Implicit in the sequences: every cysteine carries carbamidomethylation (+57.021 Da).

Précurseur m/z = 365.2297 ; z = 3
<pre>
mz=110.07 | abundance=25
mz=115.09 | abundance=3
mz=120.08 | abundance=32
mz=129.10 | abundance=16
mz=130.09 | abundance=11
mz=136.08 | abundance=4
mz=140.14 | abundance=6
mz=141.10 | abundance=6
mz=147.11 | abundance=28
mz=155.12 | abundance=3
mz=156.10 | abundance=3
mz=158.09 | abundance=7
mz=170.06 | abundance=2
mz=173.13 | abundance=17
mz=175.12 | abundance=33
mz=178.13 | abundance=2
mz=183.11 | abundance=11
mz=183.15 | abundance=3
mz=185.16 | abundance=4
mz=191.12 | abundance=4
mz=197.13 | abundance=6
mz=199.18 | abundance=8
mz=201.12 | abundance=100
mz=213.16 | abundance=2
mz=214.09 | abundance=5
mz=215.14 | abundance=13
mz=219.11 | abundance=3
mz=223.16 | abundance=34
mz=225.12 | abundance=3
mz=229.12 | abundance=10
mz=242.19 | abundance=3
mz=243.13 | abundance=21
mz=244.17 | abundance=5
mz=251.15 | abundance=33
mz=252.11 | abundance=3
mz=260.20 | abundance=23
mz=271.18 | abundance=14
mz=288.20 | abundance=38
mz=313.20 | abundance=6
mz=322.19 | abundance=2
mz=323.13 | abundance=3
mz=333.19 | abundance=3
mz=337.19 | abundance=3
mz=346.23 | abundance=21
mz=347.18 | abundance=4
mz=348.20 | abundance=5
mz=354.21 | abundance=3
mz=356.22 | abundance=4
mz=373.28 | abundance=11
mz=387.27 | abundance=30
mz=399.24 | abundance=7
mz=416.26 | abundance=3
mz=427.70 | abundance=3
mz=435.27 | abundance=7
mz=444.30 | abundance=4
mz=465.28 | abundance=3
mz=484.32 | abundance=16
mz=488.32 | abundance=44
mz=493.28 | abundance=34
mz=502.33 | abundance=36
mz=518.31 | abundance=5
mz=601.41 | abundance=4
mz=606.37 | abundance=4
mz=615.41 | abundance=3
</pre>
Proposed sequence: HILEITVLR, almost certain
Modified residues: none
Molecular formula: C50H88N14O13
Calculated monoisotopic mass: 1092.6655 Da
Explained intensity: 41%
Backbone bonds with an ion: 6 of 8
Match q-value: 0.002
From protein: Kinesin-like protein KIF14 (KIF14, Q15058)
Position in protein: 875-883
Species: Homo sapiens
Residues the ladder does not order: H1-I2, L3-E4
What each peak is:
- 175.12: y1
- 288.20: y2
- 387.27: y3
- 488.32: y4
- 601.41: y5
- 251.15: b2
- 493.28: b4
- 606.37: b5
- 354.21: b6(2+)
- 158.09: y1-NH3
- 271.18: y2-NH3
- 346.23: b3-H2O
- 223.16: a2
- 465.28: a4
- 356.22: internal ILE
- 110.07: immonium H

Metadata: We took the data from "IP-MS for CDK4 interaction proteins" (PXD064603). Material from Homo sapiens was analysed. Sample details: strain: HEK-293T; material: cells; genotype: Flag empty vector; treatment: anti-Flag immunoprecipitation; time: 48 h after transfection; extract: Flag M2-agarose pull-down, SDS-PAGE. The sample was digested using trypsin. Fragmentation by HCD; spectra measured on Orbitrap Fusion Lumos.